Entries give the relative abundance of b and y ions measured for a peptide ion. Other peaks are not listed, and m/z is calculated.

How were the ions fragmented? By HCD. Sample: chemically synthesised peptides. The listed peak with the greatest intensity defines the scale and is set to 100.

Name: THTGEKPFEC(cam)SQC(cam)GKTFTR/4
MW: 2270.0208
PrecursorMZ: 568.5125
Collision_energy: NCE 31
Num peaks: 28
175.119 14 y1
239.114 85 b2
276.167 3 y2
326.692 2 y5(2+)
340.162 7 b3
355.203 3 y6(2+)
423.235 7 y3
435.219 7 y7(2+)
499.248 2 y8(2+)
514.246 3 b9(2+)
524.283 32 y4
526.226 8 b5
539.910 20 y13(3+)
542.764 7 y9(2+)
582.608 16 y14(3+)
622.779 19 y10(2+)
637.777 2 b11(2+)
644.629 15 y16(3+)
654.321 4 b6
678.312 100 y17(3+)
687.300 21 y11(2+)
709.399 13 y6
760.835 20 y12(2+)
809.361 45 y13(2+)
869.430 9 y7
873.409 5 y14(2+)
997.488 3 y8
1084.520 2 y9

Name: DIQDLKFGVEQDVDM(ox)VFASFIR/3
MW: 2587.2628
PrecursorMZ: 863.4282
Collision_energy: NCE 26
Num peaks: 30
175.119 16 y1
229.118 15 b2
288.203 10 y2
357.177 15 b3
435.271 12 y3
472.204 25 b4
493.760 2 y8(2+)
522.303 29 y4
551.273 3 y9(2+)
585.288 21 b5
593.341 46 y5
694.838 10 b12(2+)
740.409 100 y6
801.886 8 b14(2+)
839.477 30 y7
860.451 7 b7
875.404 7 b15(2+)
917.473 14 b8
986.513 13 y8
1002.498 7 y17(2+)
1016.541 13 b9
1059.040 2 y18(2+)
1101.540 38 y9
1116.554 6 y19(2+)
1145.584 9 b10
1180.583 3 y20(2+)
1200.608 10 y10
1315.635 8 y11
1388.669 9 b12
1487.738 3 b13

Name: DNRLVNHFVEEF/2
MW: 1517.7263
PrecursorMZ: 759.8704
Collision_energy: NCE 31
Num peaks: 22
166.086 16 y1
295.129 6 y2
386.178 5 b3
424.171 6 y3
425.220 96 b7(2+)
498.754 100 b8(2+)
499.262 38 b4
523.240 3 y4
548.288 59 b9(2+)
598.331 16 b5
612.810 81 b10(2+)
670.308 3 y5
677.331 60 b11(2+)
702.357 15 y11(2+)
712.374 25 b6
807.367 5 y6
849.433 39 b7
921.410 3 y7
996.501 15 b8
1095.569 13 b9
1224.612 4 b10
1289.664 4 y10